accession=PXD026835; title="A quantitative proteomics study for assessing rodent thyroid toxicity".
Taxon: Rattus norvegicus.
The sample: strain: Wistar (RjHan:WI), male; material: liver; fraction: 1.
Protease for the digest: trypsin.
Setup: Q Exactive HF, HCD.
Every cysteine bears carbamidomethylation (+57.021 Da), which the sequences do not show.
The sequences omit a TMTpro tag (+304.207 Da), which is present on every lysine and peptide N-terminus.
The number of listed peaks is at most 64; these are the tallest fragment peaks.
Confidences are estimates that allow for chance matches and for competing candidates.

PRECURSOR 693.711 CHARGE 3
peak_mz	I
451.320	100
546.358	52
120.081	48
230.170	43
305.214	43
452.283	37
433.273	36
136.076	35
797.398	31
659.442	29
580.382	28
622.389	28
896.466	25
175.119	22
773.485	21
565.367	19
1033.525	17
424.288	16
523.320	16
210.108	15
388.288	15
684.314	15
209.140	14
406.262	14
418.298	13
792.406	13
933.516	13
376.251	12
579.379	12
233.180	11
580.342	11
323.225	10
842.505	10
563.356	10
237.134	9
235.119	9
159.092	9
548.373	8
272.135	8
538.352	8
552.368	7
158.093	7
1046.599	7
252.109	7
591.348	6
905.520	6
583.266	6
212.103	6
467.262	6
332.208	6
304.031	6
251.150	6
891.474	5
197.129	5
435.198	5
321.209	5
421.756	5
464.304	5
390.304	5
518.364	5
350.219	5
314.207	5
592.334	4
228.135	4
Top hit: QLLNCLHVITMYNR
Confidence: very strong, 99%
Could also be: none
Modifications: only the fixed ones
Molecular formula: C85[13C]7H152N24[15N]2O24S2
Calculated mass: 2078.1090 Da
Backbone bonds with an ion: 11 of 13
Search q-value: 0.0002
Taxon: Rattus norvegicus
Order not fixed by the main ion series: M11-N13
Marked peaks:
- y1, 175.119
- y4, 583.266
- y5, 684.314
- y6, 797.398
- y7, 896.466
- y8, 1033.525
- b1, 433.273
- b2, 546.358
- b3, 659.442
- b4, 773.485
- b5, 933.516
- b6, 1046.599
- b7^2+, 592.334
- y1-NH3, 158.093
- y2-NH3, 272.135
- y3-NH3, 435.198
- a2, 518.364
- a5, 905.520
- VIT internal, 314.207
- LHV internal, 350.219
- Imm-Y, 136.076
- tag ion, 305.214